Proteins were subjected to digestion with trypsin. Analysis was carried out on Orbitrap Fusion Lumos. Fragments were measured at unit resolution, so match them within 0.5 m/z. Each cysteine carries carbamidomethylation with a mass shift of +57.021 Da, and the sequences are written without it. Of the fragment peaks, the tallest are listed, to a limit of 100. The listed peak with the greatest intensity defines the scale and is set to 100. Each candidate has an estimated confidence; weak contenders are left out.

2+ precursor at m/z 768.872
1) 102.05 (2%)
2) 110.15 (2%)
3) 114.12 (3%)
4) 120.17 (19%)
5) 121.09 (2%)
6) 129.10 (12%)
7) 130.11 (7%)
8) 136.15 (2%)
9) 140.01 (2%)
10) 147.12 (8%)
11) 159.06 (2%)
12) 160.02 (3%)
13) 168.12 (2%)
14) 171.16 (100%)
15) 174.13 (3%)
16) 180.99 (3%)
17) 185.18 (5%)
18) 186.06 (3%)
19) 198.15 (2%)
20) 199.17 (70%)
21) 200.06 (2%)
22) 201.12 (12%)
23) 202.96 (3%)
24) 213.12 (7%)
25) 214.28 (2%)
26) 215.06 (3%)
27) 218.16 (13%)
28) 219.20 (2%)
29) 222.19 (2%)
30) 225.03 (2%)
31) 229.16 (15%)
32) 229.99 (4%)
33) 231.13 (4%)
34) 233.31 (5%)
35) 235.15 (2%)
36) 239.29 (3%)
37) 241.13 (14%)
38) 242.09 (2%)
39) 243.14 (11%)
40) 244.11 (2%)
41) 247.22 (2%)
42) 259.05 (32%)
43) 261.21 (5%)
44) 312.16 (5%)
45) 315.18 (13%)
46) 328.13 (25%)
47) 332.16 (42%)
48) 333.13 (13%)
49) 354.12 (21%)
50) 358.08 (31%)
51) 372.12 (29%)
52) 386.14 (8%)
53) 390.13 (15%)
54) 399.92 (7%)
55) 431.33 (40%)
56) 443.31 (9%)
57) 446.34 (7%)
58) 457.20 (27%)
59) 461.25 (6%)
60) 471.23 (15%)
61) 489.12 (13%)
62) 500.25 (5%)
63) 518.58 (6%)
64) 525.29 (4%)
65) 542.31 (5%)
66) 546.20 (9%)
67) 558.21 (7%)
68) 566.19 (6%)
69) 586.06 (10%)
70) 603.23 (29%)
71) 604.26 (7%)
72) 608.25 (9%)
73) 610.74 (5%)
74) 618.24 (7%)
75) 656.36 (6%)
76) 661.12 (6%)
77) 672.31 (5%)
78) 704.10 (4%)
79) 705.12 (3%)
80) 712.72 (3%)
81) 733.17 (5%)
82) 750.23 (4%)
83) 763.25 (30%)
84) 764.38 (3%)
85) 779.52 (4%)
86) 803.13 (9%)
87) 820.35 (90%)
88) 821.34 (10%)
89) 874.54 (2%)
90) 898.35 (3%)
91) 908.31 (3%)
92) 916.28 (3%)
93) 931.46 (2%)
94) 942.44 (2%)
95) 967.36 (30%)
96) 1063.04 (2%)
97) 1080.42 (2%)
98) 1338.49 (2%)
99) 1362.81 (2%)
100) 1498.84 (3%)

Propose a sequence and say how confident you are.
VVEELFGCGDVNAK [99%]

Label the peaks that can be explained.
171.16 is a_2; 820.35 is y_8; 199.17 is b_2; 332.16 is y_3; 431.33 is y_4; 967.36 is y_9; 763.25 is y_7; 603.23 is y_6; 457.20 is b_4; 328.13 is b_3; 120.17 is immonium F; 315.18 is y_3-NH3; 218.16 is y_2; 129.10 is y_1-H2O; 201.12 is y_2-NH3; 821.34 is y_8 isotope; 546.20 is y_5; 147.12 is y_1; 604.26 is y_6 isotope; 542.31 is a_5; 764.38 is y_7 isotope